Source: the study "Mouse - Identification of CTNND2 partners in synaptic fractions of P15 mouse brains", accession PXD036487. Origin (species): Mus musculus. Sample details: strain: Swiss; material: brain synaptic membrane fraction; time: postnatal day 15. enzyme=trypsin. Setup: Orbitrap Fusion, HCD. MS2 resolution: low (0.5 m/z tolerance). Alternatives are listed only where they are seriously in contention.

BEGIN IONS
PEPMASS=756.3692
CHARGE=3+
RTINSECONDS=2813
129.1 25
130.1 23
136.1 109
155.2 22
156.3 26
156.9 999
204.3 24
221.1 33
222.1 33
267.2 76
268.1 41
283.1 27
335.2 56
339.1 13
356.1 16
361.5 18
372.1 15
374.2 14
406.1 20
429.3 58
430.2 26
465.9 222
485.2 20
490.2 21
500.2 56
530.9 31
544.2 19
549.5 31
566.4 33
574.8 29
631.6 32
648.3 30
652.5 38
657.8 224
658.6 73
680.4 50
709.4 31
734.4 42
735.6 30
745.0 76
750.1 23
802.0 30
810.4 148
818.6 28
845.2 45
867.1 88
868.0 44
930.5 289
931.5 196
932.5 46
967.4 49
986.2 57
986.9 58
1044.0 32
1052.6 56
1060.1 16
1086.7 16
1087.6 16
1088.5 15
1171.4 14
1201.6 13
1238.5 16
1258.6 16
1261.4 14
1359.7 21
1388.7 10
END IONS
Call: YGNAELMETGDGVPVSSRVSAK
ID confidence: secure
Elemental formula: C95H155N27O35S
Monoisotopic mass: 2266.0900 Da
Precursor mass error: -1.8 ppm
Matched intensity: 30%
From protein: Disco interacting protein 2 homolog C (Dip2c, E9PWR4)
Protein positions: 236-257
Species: Mus musculus
Residues the ladder does not order: Y1-G2, A4-E5, D11-G12, P14-V15, S16-K22
Identified fragments: 734.4 [y7] | 930.5 [y9] | 465.9 [y9²⁺] | 1201.6 [y12] | 1258.6 [y13] | 1359.7 [y14] | 680.4 [y14²⁺] | 745.0 [y15²⁺] | 810.4 [y16²⁺] | 867.1 [y17²⁺] | 221.1 [b2] | 335.2 [b3] | 648.3 [b6] | 1238.5 [b12] | 129.1 [y1-H2O] | 136.1 [Imm-Y]